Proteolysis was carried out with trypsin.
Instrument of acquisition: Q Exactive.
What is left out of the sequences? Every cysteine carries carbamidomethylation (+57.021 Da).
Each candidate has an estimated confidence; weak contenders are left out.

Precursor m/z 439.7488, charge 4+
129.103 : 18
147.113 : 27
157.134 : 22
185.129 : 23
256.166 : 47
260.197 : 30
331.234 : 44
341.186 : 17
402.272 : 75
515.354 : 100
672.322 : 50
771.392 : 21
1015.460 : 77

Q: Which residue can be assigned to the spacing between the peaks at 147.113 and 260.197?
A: Delta = 113.084; match: leucine or isoleucine (L/I) (residue mass 113.084).

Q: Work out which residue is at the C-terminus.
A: K (lysine).

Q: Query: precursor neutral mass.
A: Neutral mass = 4 × (m/z − 1.00728) = 1754.966 Da.

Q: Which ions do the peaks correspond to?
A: 147.113 is y1 | 260.197 is y2 | 331.234 is y3 | 402.272 is y4 | 515.354 is y5 | 672.322 is b6 | 771.392 is b7 | 1015.460 is b9 | 129.103 is y1-18 | 157.134 is internal-LA-28 | 185.129 is internal-LA | 256.166 is internal-LAA

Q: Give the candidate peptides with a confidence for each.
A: AEDKEVVEDLILAAIK - near certain, 99%

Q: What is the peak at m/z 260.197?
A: The peak at m/z 260.197 belongs to y2, i.e. the last 2 residues (IK), charge 1+.

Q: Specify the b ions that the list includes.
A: b6, b7 and b9.

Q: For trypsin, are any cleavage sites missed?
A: The missed-cleavage count is 1, with no cut after K4.